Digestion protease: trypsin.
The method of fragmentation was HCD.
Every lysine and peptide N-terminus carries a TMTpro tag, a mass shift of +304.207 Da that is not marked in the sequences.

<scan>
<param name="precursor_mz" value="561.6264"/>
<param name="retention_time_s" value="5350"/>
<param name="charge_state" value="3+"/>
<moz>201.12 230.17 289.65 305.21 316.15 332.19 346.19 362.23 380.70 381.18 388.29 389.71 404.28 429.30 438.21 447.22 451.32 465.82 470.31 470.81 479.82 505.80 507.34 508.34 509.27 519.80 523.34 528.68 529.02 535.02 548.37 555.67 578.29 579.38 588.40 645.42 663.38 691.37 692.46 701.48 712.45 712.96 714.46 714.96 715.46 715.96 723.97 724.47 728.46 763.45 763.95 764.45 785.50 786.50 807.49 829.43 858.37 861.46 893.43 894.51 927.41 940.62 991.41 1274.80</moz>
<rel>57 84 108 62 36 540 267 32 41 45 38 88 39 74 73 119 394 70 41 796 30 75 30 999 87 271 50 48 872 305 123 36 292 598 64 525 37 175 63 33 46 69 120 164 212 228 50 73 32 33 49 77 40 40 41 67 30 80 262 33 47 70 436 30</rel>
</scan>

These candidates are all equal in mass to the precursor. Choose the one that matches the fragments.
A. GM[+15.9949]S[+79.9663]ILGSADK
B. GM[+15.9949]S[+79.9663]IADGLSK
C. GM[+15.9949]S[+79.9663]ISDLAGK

Which one? C, GM[+15.9949]S[+79.9663]ISDLAGK.

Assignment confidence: near certain
Annotated peaks: 305.21 is intact tag, 316.15 is int(ISD), 362.23 is b1, 451.32 is y1, 508.34 is y2, 509.27 is b2, 578.29 is b3-H3PO4, 579.38 is y3, 691.37 is b4-H3PO4, 692.46 is y4, 807.49 is y5, 858.37 is b5-H2O, 893.43 is b6-H3PO4, 894.51 is y6, 927.41 is b6-CH4SO, 991.41 is b6